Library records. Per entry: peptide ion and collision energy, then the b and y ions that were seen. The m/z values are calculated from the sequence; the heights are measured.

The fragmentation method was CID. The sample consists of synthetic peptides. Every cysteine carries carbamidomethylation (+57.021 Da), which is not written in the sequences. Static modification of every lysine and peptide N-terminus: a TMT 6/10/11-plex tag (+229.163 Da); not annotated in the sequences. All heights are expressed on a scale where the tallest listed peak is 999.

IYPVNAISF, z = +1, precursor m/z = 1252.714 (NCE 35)
506.3176   390 (b2), 603.3704   40 (b3), 702.4388   190 (b4), 747.4036   70 (y7), 816.4817   340 (b5),
887.5188   809 (b6), 910.4669   210 (y8), 1000.6029   999 (b7), 1087.6349   450 (b8)

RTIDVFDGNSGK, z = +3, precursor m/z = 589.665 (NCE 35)
244.1631   10 (b2^2+), 300.7052   20 (b3^2+), 358.2186   410 (b4^2+), 376.2757   70 (y1), 386.2713   20 (b1),
407.7528   70 (b5^2+), 433.2972   190 (y2), 477.2481   10 (y7^2+), 481.2870   130 (b6^2+), 520.3292   170 (y3),
526.7823   10 (y8^2+), 538.8005   999 (b7^2+), 567.3113   70 (b8^2+), 600.4031   10 (b3), 624.3327   190 (b9^2+),
634.3721   50 (y4), 667.8488   130 (b10^2+), 691.3936   559 (y5), 696.3595   30 (b11^2+), 715.4300   40 (b4),
806.4205   220 (y6), 814.4984   40 (b5), 953.4890   20 (y7), 961.5668   30 (b6), 1052.5574   80 (y8),
1076.5938   30 (b7), 1133.6152   10 (b8)

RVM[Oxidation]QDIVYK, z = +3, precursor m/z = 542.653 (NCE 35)
376.2757   200 (y1), 438.2340   999 (b5^2+), 494.7760   300 (b6^2+), 638.4075   300 (y3), 751.4915   699 (y4)

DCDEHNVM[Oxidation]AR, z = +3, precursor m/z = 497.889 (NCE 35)
175.1190   21 (y1), 246.1561   21 (y2), 345.1971   106 (b1), 372.1845   213 (y6^2+), 393.1915   85 (y3),
436.7058   617 (y7^2+), 443.6818   383 (b5^2+), 500.7032   21 (b6^2+), 550.2374   85 (b7^2+), 574.2346   128 (y9^2+),
606.3028   361 (y5), 620.2548   999 (b3), 623.7551   64 (b8^2+), 659.2737   42 (b9^2+), 743.3617   21 (y6),
749.2974   213 (b4)

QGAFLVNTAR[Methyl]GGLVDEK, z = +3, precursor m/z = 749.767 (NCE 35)
358.2288   60 (b1), 376.2757   90 (y1), 415.2502   30 (b2), 416.7525   20 (y5^2+), 445.2632   20 (y6^2+),
486.2874   60 (b3), 505.3183   410 (y2), 558.8323   10 (y8^2+), 594.3509   20 (y9^2+), 620.3453   90 (y3),
633.3558   150 (b4), 644.8748   70 (y10^2+), 651.3800   40 (b10^2+), 679.8907   50 (b11^2+), 701.8962   30 (y11^2+),
708.4015   20 (b12^2+), 719.4137   80 (y4), 764.9435   30 (b13^2+), 807.9725   50 (y13^2+), 814.4777   60 (b14^2+),
832.4977   20 (y5), 845.5082   120 (b6), 871.9911   999 (b15^2+), 881.5067   90 (y14^2+), 889.5192   60 (y6),
917.0252   40 (y15^2+), 936.5125   130 (b16^2+), 945.5359   380 (y16^2+), 946.5406   280 (y7), 959.5512   40 (b7),
1060.5989   30 (b8), 1131.6360   30 (b9)